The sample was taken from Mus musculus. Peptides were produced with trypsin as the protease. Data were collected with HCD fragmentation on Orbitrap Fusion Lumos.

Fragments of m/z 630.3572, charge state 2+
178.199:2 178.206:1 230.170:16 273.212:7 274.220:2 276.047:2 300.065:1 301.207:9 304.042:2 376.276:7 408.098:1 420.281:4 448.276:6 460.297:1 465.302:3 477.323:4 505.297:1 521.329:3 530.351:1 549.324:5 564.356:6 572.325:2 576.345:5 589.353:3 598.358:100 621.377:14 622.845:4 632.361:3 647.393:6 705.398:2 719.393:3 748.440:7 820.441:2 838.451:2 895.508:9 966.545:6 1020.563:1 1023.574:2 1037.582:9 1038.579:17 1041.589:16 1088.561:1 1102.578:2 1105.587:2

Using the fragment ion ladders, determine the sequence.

Since the precursor at m/z 630.3572 has charge 2+, its neutral mass is 1258.700 Da.

Beginning at water plus a proton (19.018), read the y ions from the C-terminus:
y1 376.276: +357.258 = K(+229.16)
y2 477.323: +101.047 = T
y3 564.356: +87.033 = S
Mass difference, last y ion to MH+: 695.35 = a stretch that the mass alone does not identify

b series | from N-terminus | start H+ (1.007):
b1 301.207: +300.200 = A with the terminal +229.16
b2 448.276: +147.069 = F
b3 549.324: +101.048 = T

Joining the ladders at b 549.324 and y 564.356: 147.03 = M(+15.99)

For the matched peptide, [+229.1629]-AFTM[+15.9949]STK[+229.1629], the calculated mass is 1258.700 Da.

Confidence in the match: 0.99
Assigned peaks:
- tag ion, 230.17
- a1, 273.21
- b1, 301.21
- y1, 376.28
- a2, 420.28
- b2, 448.28
- y2-17, 460.30
- y2, 477.32
- a3, 521.33
- b3, 549.32
- y3, 564.36
- precursor-64^2+, 598.36
- b4-64, 632.36
- y4-64, 647.39
- b5-64, 719.39
- y5-64, 748.44
- b6-64, 820.44
- y6-64, 895.51